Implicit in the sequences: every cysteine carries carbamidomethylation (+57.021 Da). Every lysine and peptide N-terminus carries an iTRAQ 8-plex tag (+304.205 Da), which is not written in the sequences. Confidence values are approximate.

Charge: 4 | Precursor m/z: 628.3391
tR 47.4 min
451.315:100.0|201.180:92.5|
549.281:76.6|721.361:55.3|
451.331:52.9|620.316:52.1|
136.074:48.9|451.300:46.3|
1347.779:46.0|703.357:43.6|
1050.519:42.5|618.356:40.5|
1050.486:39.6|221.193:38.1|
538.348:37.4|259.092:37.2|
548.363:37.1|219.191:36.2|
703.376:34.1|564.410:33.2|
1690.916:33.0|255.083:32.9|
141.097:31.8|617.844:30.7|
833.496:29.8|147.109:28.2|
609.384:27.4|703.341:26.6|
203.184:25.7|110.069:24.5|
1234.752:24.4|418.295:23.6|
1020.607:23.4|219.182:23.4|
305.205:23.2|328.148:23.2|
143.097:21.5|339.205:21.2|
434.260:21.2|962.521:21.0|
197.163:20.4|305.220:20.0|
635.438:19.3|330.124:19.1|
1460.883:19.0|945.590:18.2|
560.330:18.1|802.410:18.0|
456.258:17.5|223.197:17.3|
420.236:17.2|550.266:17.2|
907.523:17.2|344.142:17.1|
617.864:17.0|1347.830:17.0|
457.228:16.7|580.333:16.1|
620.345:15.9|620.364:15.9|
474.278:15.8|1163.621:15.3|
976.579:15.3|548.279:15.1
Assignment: EDATVDDLIDVIEGNRK (99%)
PTMs: only the fixed ones
Theoretical neutral mass: 2509.3485 Da
Intensity explained: 31%
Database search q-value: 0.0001
Precursor neutral mass: 2509.327 Da
Stretches of unproven order: D10-V11, E13-R16
Assigned peaks: 451.315 -> y1, 907.523 -> y5, 1020.607 -> y6, 617.864 -> y8(2+), 1347.779 -> y9, 1460.883 -> y10, 1690.916 -> y12, 434.260 -> b1, 549.281 -> b2, 620.316 -> b3, 721.361 -> b4, 1050.486 -> b7, 703.357 -> b4-H2O, 802.410 -> b5-H2O, 344.142 -> internal-DDL, 457.228 -> internal-DDLI

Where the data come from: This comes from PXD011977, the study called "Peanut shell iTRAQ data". The sample originates from Arachis hypogaea. Experimental condition: run type: fraction series; material: shell; extract: high-pH reversed-phase peptide fraction; itraq channels: mixed treatment conditions. Enzyme: trypsin. Instrument of acquisition: TripleTOF 5600.